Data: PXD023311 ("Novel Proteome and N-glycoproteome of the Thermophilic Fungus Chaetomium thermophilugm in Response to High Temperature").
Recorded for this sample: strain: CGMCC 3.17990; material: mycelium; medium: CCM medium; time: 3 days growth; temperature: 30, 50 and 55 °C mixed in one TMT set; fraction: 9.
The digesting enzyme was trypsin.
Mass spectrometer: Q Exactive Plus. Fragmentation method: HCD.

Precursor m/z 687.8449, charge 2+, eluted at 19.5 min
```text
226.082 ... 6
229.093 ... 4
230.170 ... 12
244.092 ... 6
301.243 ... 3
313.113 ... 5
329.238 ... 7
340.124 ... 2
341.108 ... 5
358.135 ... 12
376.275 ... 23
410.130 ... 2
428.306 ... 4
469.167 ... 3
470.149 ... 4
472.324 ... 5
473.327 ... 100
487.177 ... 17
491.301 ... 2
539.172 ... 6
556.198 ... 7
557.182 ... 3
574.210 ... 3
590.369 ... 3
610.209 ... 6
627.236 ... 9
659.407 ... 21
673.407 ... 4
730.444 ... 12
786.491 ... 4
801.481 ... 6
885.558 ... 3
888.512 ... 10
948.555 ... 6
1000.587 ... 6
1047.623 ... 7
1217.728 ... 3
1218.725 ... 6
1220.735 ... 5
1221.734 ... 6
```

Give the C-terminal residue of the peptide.
Lysine, i.e. K.

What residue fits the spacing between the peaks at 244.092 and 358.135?
A difference of 114.043 is observed; it matches asparagine (N), residue mass 114.043.

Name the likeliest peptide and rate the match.
[Acetyl]-SNNESAAWPK[TMT6plex] - 0.99

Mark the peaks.
473.327 is y2, 376.275 is y1, 659.407 is y3, 487.177 is b4, 230.170 is cleaved tag, 358.135 is b3, 730.444 is y4, 888.512 is y6, 627.236 is b6-18, 556.198 is b5-18, 244.092 is b2, 801.481 is y5, 226.082 is b2-18, 341.108 is b3-17, 229.093 is int. NN, 470.149 is b4-17, 574.210 is b5, 469.167 is b4-18, 557.182 is b5-17, 340.124 is b3-18
Probably mixed in: [TMT6plex]-VVSSAIVDK[TMT6plex]/2 at m/z 688.43, with 428.306 is b2, 491.301 is y2, 590.369 is y3, 673.407 is b5, 786.491 is b6, 885.558 is b7, 948.555 is y7, 1000.587 is b8, 1047.623 is y8